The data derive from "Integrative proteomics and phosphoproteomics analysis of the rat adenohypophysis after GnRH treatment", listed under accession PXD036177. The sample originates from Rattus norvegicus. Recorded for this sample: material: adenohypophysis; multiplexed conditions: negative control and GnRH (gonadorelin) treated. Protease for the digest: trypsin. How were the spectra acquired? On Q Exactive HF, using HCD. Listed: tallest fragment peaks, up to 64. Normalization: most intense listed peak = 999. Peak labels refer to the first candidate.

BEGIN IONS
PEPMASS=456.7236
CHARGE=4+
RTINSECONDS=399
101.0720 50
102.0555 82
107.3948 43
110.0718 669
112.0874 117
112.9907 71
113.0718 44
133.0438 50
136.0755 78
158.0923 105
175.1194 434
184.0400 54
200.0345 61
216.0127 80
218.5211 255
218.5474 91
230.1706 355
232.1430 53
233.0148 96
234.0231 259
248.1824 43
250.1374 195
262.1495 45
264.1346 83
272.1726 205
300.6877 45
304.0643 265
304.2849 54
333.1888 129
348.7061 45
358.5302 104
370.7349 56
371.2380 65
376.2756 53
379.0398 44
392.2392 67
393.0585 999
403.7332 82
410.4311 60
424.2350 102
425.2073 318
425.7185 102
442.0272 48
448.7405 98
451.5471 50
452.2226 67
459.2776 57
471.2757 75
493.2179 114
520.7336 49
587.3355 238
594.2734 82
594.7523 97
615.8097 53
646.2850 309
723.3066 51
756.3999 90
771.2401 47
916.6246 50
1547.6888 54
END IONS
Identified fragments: 175.1194 [y(1) +R] | 232.1430 [y(2) +G] | 333.1888 [y(3) +T] | 493.2179 [y(4) +C(+57.02)] | 594.2734 [y(5) +T] | 723.3066 [y(6) +E] | 264.1346 [b(2) 2+ +(+229.16)-C(+57.02)H] | 471.2757 [b(4) 2+ +K(+229.16)G] | 615.8097 [b(6) 2+ +C(+57.02)E] | 158.0923 [y(1)-NH3] | 452.2226 [precursor-H2O 4+] | 102.0555 [immonium E] | 110.0718 [immonium H] | 112.0874 [immonium R-NH3] | 133.0438 [immonium C(cam)] | 230.1706 [tag ion]
Best hit: (+229.16)-C(+57.02)HK(+229.16)GC(+57.02)ETC(+57.02)TGR
Match confidence: 99%
Modified residues: a TMT 6/10/11-plex tag on the N-terminus, carbamidomethylation on C1, a TMT 6/10/11-plex tag on K3, carbamidomethylation on C5 and carbamidomethylation on C8
Molecular formula: C66[13C]8H124N22[15N]2O23S3
Theoretical neutral mass: 1822.8642 Da
Share of listed intensity explained: 32%
Bonds covered: 8 of 10
Observed mass: 1822.865 Da